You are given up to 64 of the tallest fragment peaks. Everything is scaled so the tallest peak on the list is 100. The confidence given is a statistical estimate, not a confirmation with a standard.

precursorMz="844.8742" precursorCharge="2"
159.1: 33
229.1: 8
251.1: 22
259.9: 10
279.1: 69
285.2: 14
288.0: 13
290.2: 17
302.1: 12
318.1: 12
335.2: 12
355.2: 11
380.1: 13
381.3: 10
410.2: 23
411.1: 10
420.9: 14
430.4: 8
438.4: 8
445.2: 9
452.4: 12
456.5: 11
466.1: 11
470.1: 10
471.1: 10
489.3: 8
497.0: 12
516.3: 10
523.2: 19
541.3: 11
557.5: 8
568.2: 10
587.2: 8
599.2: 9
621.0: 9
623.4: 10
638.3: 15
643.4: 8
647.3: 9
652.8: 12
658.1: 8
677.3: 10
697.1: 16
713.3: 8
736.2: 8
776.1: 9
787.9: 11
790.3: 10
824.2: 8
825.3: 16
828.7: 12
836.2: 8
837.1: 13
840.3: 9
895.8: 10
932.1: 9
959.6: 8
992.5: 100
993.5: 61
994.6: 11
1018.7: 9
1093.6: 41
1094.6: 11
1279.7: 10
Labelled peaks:
452.4	y(4)
523.2	y(5) +A
638.3	y(6) +N[+0.9840]
992.5	y(9) +PAW
497.0	y(9)^2
1093.6	y(10) +T
1279.7	y(11) +W
279.1	b(2) +YD
410.2	b(3) +M
251.1	a(2)
568.2	a(4)
836.2	precursor-H2O^2
159.1	immonium W
993.5	y(9) isotope
1094.6	y(10) isotope
Assignment: YDMWTPAWN[+0.9840]ASFAK [0.99]
Mods: deamidation on N9; Chemical formula: C80H105N17O22S; Matched intensity: 46%; Bonds covered: 7 of 13; Protein match: Extracellular solute-binding protein family 1 (Ccel_2112, B8I424); Organism: Ruminiclostridium cellulolyticum

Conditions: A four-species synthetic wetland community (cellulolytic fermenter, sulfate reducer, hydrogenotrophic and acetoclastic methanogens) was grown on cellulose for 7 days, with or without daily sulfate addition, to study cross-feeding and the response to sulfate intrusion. The sample: organism: Ruminiclostridium cellulolyticum + Desulfovibrio vulgaris + Methanospirillum hungatei + Methanosaeta concilii; strain: H10 + Hildenborough + JF-1 + GP6; material: cells (quad-culture cell pellet); medium: modified VM medium with 10 g/L cellulose. The digestion used trypsin. The peptide ions were fragmented by HCD; the mass spectrometer was LTQ Orbitrap Elite. MS2 resolution: low (0.5 m/z tolerance).